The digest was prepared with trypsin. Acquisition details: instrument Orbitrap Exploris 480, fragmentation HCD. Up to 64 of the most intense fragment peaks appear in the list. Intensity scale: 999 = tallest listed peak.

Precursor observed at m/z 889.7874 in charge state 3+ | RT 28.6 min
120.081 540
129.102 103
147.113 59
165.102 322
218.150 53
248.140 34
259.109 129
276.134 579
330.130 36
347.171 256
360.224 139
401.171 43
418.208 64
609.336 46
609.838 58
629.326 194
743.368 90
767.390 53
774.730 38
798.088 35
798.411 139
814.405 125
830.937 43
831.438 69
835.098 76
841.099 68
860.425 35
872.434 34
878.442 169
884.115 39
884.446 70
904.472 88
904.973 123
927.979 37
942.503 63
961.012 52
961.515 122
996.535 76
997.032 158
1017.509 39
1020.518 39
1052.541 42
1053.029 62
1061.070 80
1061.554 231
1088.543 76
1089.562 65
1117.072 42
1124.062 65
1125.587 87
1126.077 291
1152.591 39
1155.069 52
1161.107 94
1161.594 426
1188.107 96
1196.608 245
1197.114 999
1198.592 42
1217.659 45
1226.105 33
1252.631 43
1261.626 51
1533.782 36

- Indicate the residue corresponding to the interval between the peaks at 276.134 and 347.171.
  Peak-to-peak difference 71.037; matches alanine (A), residue mass 71.037.

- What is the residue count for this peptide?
  Peptide length = 25 residues.

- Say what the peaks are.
  120.081 -> Imm-F | 129.102 -> y(1)-H2O | 147.113 -> y(1) | 218.150 -> y(2) | 248.140 -> a(2) | 259.109 -> b(2)-NH3 | 276.134 -> b(2) | 330.130 -> AEE internal | 347.171 -> b(3) | 360.224 -> y(4) | 418.208 -> b(4) | 609.336 -> y(12)++ | 609.838 -> y(12)++ 13C | 629.326 -> y(7) | 743.368 -> y(8) | 814.405 -> y(9) | 830.937 -> y(16)++ | 831.438 -> y(16)++ 13C | 884.115 -> p-NH3+++ | 884.446 -> p-NH3+++ 13C | 904.472 -> y(17)++ | 904.973 -> y(17)++ 13C | 942.503 -> y(10) | 961.012 -> y(18)++ | 996.535 -> y(19)++ | 997.032 -> y(19)++ 13C | 1052.541 -> y(20)-NH3++ | 1088.543 -> b(20)-NH3++ | 1089.562 -> y(11) | 1188.107 -> y(23)-NH3++ | 1196.608 -> y(23)++ | 1217.659 -> y(12)

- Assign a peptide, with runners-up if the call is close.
  1. FQAAEEALFKAEDKFKANPGDAAAK (prob. 0.99)

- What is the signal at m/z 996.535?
  You are looking at y(19)++ at m/z 996.535, which corresponds to the last 19 residues (ALFKAEDKFKANPGDAAAK), charge 2+.

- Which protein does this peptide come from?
  Uncharacterized protein (Amuc_0126, B2ULS6), residues 684 to 708.

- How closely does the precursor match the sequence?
  Calculation gives m/z 889.7853, hence an error of +2.4 ppm.